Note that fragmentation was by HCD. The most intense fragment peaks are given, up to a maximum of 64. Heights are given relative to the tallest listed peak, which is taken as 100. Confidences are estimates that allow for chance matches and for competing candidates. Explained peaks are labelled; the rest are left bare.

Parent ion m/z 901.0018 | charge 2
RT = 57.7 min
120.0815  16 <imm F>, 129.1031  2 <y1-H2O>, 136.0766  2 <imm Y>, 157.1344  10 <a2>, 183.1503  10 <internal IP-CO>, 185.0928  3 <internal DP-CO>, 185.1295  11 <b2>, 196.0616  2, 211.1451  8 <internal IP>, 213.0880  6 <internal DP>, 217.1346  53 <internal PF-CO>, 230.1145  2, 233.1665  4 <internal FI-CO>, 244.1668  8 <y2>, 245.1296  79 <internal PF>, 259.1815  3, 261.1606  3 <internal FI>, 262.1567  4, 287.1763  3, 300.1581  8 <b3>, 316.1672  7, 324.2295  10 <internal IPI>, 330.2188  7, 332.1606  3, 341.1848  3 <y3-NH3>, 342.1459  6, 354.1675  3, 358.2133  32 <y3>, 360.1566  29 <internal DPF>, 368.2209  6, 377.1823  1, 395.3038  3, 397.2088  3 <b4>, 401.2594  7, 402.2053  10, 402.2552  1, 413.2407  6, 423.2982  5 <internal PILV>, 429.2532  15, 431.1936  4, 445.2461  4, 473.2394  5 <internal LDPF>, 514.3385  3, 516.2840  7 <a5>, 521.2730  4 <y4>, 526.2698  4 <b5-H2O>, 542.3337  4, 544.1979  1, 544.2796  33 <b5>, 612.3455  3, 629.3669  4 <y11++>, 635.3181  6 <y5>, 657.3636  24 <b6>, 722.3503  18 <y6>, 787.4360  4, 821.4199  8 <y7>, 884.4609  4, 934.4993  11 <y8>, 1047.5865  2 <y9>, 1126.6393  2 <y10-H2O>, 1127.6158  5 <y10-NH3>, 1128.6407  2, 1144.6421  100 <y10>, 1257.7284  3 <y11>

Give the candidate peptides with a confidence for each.
ALDPFIPILVSNYNPK
Conf.: 0.99
Also possible: none

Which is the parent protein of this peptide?
Small ribosomal subunit protein mS29 (DAP3, P51398), residues 336 to 351.